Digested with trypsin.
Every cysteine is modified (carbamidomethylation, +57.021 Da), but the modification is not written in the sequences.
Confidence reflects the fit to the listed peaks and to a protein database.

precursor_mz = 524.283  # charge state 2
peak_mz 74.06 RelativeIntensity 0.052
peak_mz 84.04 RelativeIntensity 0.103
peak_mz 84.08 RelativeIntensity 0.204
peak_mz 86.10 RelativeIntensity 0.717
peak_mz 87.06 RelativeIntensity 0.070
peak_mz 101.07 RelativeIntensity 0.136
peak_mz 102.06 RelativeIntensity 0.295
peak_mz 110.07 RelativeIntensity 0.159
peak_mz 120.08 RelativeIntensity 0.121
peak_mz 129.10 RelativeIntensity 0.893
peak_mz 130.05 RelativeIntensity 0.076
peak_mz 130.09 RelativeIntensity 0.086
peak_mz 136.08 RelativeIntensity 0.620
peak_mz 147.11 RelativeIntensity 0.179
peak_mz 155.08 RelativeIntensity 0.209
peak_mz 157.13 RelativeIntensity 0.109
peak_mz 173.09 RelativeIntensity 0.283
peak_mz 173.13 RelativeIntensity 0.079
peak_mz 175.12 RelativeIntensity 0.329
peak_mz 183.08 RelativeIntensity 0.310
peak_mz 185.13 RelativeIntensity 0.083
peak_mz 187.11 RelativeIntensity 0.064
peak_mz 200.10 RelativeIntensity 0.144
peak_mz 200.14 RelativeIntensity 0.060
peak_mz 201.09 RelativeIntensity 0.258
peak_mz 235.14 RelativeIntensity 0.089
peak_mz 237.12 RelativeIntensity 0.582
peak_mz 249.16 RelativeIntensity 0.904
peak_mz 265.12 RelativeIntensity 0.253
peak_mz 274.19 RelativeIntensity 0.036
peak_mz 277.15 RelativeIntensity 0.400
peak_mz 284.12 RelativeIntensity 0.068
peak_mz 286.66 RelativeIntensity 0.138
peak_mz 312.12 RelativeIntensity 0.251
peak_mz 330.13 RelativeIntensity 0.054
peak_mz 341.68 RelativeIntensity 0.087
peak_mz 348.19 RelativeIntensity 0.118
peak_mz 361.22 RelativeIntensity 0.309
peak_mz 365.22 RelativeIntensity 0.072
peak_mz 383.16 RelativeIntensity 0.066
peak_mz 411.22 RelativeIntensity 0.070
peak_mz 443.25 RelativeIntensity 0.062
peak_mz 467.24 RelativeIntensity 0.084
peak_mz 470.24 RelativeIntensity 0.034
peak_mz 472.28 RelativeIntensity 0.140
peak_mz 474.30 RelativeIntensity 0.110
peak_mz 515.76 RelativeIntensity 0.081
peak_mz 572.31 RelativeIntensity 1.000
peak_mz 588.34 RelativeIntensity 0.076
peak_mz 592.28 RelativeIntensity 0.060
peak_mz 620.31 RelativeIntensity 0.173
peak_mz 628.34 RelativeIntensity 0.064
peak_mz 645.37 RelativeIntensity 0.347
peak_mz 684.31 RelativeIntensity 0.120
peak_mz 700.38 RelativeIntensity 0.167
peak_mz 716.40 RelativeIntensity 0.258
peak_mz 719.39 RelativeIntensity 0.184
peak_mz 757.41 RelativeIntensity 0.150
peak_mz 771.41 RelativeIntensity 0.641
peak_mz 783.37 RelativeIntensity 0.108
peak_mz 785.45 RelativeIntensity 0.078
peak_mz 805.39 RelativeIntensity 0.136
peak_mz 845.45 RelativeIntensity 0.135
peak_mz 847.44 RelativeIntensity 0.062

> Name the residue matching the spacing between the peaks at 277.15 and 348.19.
The residue matching the gap of 71.04 is alanine (A), residue mass 71.04.

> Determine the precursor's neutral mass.
1046.551 Da [(m/z − 1.00728) × 2].

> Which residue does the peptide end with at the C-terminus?
Arginine, R.

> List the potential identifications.
YIAQPGGSVR
Probability correct: 99%

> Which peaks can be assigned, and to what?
{"imm(Q-NH3)": 84.04, "imm(L/I)": 86.10, "imm(Q)": 101.07, "imm(Y)": 136.08, "PG internal": 155.08, "IA-CO internal": 157.13, "y1": 175.12, "IA internal": 185.13, "SV internal": 187.11, "AQ internal": 200.10, "a2": 249.16, "y2": 274.19, "b2": 277.15, "y6++": 286.66, "y7-H2O++": 341.68, "b3": 348.19, "y3": 361.22, "y6": 572.31, "y7": 700.38, "y8": 771.41}

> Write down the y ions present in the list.
y1, y2, y3, y6, y7 and y8.

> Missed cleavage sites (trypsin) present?
Zero.

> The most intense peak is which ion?
The peak at m/z 572.31 comes from y6, that is, the last 6 residues (PGGSVR), charge 1+.